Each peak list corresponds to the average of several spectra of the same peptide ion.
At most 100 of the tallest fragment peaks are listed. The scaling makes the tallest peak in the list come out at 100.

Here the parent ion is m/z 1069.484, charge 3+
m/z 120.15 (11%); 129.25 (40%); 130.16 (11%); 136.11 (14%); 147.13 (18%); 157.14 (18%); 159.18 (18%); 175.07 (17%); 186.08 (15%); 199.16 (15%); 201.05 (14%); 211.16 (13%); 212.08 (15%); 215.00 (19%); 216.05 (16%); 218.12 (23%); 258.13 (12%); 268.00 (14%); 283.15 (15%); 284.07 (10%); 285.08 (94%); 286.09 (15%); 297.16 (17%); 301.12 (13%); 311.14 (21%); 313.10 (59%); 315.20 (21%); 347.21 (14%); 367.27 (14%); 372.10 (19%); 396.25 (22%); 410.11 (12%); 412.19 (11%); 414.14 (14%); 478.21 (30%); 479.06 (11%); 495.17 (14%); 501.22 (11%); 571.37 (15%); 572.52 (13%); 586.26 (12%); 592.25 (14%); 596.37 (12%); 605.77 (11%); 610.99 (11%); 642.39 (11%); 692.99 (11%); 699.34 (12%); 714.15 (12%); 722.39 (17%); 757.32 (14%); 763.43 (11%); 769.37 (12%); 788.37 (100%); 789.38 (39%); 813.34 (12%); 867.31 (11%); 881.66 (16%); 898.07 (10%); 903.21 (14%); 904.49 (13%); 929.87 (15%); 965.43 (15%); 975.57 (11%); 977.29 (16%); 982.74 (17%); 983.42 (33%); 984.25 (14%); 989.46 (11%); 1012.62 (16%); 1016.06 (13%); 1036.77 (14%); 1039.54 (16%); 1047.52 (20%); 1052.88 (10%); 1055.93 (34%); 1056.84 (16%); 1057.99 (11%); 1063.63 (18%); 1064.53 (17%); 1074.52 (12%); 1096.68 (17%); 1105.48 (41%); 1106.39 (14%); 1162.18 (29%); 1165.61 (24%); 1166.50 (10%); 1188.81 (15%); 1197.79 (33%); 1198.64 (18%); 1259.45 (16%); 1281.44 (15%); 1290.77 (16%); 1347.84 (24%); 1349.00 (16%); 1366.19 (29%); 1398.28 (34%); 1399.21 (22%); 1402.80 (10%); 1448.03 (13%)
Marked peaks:
147.13 y1 +K
218.12 y2 +A
347.21 y3 +E
478.21 y4 +M
788.37 y7 +PNV
903.21 y8 +D
1281.44 y11 +SC[Carbamidomethyl]M
1012.62 y17^2
1055.93 y18^2 +S
1105.48 y19^2 +V
1162.18 y20^2 +L
1197.79 y21^2 +A
1290.77 y22^2 +W
1347.84 y23^2 +N
1398.28 y24^2 +T
157.14 b2 +VG
313.10 b4 +GV
412.19 b5 +V
1096.68 b11
201.05 y2-NH3
495.17 b6-H2O
1165.61 b12-H2O
186.08 a3
285.08 a4
129.25 a2 or y1-H2O
813.34 b8 or y14^2
1063.63 precursor-H2O^3
159.18 imm. W
479.06 y4+i
789.38 y7+i
1166.50 b12-H2O+i
Call: VGGVVTNWALVSM[Oxidation]NHDTQSC[Carbamidomethyl]MDPNVMEAK (about even, 55%); else VGGVVTNWALVSMNHDTQSC[Carbamidomethyl]M[Oxidation]DPNVMEAK (about even, 40%)
Positional isomers that this scan does not fully resolve.

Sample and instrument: Taxonomy: Zea mays. The technique used to fragment the peptides was HCD. The fragment scans are low resolution (about ±0.5 m/z).